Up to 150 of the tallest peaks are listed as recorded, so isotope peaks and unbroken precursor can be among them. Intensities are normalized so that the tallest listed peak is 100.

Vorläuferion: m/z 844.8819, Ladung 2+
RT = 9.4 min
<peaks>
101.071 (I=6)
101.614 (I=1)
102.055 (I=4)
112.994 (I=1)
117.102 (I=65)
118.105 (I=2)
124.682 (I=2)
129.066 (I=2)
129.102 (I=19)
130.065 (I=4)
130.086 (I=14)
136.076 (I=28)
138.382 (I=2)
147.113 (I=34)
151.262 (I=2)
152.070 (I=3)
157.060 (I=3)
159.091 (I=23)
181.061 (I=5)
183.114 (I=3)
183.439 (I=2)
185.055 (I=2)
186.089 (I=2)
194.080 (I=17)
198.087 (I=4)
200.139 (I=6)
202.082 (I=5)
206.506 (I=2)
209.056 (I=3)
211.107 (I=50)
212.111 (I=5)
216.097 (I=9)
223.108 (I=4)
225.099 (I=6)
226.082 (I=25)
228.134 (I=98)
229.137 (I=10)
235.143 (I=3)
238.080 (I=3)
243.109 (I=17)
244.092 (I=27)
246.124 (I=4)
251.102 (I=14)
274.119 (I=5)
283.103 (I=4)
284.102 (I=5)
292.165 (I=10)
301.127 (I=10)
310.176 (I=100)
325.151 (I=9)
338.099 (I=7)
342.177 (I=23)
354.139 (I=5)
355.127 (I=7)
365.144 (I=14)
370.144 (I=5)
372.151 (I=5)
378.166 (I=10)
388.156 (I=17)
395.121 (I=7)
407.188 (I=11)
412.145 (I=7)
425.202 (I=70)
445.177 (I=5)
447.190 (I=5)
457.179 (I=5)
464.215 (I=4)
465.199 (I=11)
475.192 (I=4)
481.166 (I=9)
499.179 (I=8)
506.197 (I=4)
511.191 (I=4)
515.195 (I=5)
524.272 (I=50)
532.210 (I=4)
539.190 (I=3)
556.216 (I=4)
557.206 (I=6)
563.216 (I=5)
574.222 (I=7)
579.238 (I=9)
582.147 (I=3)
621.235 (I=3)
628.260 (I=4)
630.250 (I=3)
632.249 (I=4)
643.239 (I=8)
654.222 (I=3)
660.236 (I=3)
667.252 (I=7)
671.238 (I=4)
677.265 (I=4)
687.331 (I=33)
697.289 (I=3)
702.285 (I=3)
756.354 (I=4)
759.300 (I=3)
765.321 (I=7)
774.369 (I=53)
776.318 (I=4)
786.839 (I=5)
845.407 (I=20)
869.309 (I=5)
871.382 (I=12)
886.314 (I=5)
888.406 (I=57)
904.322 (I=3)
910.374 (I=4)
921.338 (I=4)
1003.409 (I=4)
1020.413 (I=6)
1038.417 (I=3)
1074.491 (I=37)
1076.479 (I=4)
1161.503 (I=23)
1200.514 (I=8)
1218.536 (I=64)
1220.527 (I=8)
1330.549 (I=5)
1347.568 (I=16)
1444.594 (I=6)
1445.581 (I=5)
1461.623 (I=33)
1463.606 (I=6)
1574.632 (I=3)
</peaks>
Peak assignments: 101.071 (imm. Q), 102.055 (imm. E), 129.102 (y1-H2O), 130.086 (y1-NH3), 136.076 (imm. Y), 147.113 (y1), 159.091 (imm. W), 200.139 (a2), 202.082 (internal NS), 211.107 (b2-NH3), 212.111 (b2-NH3 isotope), 216.097 (internal NE-CO), 223.108 (internal SY-CO), 226.082 (internal NE-H2O), 228.134 (b2), 229.137 (b2 isotope), 243.109 (internal QN), 244.092 (internal NE), 246.124 (internal SW-CO), 251.102 (internal SY), 274.119 (internal SW), 292.165 (y2-H2O), 301.127 (internal WN), 310.176 (y2), 325.151 (b3-NH3), 342.177 (b3), 354.139 (internal QNE-H2O), 365.144 (internal NSY), 372.151 (internal QNE), 378.166 (internal YVD), 407.188 (y3-H2O), 425.202 (y3), 464.215 (internal NSYV), 465.199 (internal SYVD), 475.192 (internal SWNS), 524.272 (y4), 687.331 (y5), 756.354 (y6-H2O), 774.369 (y6), 786.839 (y13-NH3++), 871.382 (y7-NH3), 888.406 (y7), 1074.491 (y8), 1161.503 (y9), 1200.514 (y10-H2O), 1218.536 (y10), 1330.549 (y11-NH3), 1347.568 (y11), 1444.594 (y12-NH3), 1461.623 (y12)
Proposed peptide: VQNEGSWNSYVDYK, 99%
Mods: none
Precursor error: +0.8 ppm
Backbone bonds with an ion: 12 of 13
Residues the ladder does not order: V1-Q2

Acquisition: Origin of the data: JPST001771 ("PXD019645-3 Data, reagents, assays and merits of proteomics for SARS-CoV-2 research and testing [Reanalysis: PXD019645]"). Recorded for this sample: material: cells. The protease here was trypsin. Instrument used: Orbitrap Fusion Lumos.